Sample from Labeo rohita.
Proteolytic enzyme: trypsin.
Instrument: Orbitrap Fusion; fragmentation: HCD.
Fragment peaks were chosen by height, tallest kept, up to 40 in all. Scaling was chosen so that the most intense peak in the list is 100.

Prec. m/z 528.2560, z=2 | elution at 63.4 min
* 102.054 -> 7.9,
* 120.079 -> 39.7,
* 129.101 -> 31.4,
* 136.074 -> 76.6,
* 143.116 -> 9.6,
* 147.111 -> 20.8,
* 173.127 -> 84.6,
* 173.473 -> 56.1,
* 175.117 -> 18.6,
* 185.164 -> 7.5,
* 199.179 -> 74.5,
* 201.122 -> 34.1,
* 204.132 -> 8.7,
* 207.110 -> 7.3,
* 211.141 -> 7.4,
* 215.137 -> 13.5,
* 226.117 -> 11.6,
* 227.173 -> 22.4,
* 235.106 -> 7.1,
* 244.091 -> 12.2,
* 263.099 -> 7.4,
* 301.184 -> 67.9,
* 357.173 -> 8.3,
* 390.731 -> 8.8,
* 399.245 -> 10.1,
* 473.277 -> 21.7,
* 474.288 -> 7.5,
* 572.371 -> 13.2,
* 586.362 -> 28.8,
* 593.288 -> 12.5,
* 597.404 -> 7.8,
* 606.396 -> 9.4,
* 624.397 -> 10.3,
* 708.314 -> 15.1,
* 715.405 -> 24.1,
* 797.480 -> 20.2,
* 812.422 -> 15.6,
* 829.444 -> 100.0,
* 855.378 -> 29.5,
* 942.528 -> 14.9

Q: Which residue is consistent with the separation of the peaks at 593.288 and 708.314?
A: The distance between the peaks is 115.026, which fits the residue mass of aspartate (D), 115.027.

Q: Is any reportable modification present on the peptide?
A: The answer is no.

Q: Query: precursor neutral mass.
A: In daltons, 1054.497, from (m/z − 1.00728) × 2.

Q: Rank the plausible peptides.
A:
  SIFDYEPGK (prob. 99%)

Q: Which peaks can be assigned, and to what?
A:
m/z 147.111: y1+
m/z 204.132: y2+
m/z 301.184: y3+
m/z 593.288: y5+
m/z 708.314: y6+
m/z 855.378: y7+
m/z 201.122: b2+
m/z 129.101: y1-H2O+
m/z 173.127: a2+
m/z 102.054: Imm-E
m/z 120.079: Imm-F
m/z 136.074: Imm-Y

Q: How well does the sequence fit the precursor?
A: Expected m/z 528.2558; deviation +0.3 ppm.

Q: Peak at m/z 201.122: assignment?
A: m/z 201.122 is assigned as b2+, that is, the first 2 residues (SI), charge 1+.

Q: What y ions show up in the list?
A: y1, y2, y3, y5, y6 and y7.

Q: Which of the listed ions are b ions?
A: b2.